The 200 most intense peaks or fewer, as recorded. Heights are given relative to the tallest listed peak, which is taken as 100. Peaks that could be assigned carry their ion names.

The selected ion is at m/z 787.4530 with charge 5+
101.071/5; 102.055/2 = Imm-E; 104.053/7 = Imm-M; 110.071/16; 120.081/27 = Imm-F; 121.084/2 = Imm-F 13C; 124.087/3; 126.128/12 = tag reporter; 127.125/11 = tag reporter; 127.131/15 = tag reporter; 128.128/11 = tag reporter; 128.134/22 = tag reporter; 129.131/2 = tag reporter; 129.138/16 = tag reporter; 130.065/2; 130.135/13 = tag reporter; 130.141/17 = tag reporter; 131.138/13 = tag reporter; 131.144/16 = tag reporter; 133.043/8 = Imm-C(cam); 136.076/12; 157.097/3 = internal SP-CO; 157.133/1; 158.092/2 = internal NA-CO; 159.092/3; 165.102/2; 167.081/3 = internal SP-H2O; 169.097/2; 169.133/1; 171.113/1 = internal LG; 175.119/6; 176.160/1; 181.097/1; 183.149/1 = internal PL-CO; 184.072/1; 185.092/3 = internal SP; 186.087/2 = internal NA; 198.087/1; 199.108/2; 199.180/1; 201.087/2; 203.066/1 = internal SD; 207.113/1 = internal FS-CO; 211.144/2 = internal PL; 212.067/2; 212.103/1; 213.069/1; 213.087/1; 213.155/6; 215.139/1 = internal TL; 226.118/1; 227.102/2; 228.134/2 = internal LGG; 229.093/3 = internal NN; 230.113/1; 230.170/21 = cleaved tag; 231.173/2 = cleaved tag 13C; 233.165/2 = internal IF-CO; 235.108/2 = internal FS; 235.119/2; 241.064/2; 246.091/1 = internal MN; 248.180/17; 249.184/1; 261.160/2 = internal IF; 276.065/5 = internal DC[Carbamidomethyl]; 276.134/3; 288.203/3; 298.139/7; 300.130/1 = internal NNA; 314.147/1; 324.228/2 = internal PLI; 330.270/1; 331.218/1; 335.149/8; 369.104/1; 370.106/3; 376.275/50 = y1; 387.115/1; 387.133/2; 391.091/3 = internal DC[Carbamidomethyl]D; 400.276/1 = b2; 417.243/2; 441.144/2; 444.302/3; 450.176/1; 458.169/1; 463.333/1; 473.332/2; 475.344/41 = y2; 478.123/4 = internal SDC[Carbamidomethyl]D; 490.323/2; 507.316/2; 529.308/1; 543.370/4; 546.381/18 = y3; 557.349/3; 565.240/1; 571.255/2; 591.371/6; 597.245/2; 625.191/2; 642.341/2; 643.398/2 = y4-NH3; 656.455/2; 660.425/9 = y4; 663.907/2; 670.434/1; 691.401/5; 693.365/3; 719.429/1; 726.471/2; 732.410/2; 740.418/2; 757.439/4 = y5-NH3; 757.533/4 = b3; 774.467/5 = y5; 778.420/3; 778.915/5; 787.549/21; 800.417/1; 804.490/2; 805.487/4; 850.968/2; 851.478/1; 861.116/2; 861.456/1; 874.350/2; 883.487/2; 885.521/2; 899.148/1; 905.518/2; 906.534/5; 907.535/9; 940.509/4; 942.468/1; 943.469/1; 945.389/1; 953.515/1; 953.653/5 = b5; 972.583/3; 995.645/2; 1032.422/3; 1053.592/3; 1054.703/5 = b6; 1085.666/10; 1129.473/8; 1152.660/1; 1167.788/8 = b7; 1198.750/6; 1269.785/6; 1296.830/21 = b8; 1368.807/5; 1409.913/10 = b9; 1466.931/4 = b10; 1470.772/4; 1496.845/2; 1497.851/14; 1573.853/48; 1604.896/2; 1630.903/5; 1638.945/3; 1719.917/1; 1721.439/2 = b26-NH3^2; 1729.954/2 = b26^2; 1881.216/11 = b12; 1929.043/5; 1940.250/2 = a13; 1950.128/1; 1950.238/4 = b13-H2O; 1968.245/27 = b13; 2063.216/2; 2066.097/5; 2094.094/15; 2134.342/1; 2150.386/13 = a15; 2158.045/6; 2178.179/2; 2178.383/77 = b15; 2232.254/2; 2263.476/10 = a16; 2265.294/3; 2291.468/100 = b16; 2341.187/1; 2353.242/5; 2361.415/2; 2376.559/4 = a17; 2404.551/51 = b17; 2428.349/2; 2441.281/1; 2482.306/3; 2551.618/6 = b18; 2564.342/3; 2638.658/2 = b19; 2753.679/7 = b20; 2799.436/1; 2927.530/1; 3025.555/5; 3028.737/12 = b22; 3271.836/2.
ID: [TMT6plex]-GIK[TMT6plex]PVTLELGGK[TMT6plex]SPLIIFSDC[Carbamidomethyl]DMNNAVK[TMT6plex]
Conf.: 0.99
Mods: a TMT 6/10/11-plex tag on the N-terminus, a TMT 6/10/11-plex tag on K3, a TMT 6/10/11-plex tag on K12, carbamidomethylation on C21 and a TMT 6/10/11-plex tag on K28; Chemical formula: C165[13C]16H302N38[15N]4O49S2; Calculated mass: 3932.2290 Da; Error: -0.1 ppm; Intensity explained: 63%; From protein: 4-trimethylaminobutyraldehyde dehydrogenase (ALDH9A1, P49189); Protein positions: 247-274; Taxon: Homo sapiens; Neutral mass: 3932.229 Da

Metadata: Taxonomy: Homo sapiens. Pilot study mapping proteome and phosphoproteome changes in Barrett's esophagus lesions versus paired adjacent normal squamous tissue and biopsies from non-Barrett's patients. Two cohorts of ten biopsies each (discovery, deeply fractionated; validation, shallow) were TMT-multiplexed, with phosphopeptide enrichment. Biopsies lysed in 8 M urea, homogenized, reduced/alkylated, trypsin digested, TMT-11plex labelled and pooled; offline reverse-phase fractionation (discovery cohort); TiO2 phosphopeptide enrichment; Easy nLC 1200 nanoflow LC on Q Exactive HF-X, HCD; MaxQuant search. Sample conditions: material: esophageal biopsy; multiplexed: Barrett's esophagus, paired adjacent normal and non-Barrett's control biopsies. Cleaved with trypsin. The instrument was Q Exactive HF-X. These are deconvoluted peaks, so an ion of higher charge, the precursor included, can appear at its 1+ m/z.